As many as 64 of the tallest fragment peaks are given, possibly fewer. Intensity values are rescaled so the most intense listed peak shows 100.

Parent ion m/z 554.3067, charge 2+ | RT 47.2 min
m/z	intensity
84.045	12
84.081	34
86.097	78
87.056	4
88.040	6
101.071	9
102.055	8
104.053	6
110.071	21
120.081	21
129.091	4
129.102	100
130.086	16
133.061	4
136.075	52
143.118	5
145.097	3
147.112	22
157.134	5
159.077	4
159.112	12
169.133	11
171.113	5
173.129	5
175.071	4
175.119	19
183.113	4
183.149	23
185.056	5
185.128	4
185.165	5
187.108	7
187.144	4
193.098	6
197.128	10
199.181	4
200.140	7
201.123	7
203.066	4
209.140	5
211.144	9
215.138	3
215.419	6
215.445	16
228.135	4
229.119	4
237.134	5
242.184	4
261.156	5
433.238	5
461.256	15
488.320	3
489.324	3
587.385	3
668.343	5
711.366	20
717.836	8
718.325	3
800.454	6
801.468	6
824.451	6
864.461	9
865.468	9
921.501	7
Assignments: 147.112 y1; 711.366 y7; 824.451 y8; 921.501 y9; 461.256 y9^2+; 187.108 b2; 129.102 y1-18; 130.086 y1-17; 159.112 a2; 84.081 imm. K-17; 86.097 imm. L/I; 136.075 imm. Y
ID: VSPIGVYTSGK
Certainty: good, 90%
Lower-ranked matches: none found
Modifications: none; Elemental formula: C50H82N12O16; Bonds covered: 4 of 10; Neutral mass: 1106.599 Da; Order taken from the database: V1-S2, G5-G10

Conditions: Proteolysis was carried out with trypsin. Run on Q Exactive HF-X, fragmented with HCD.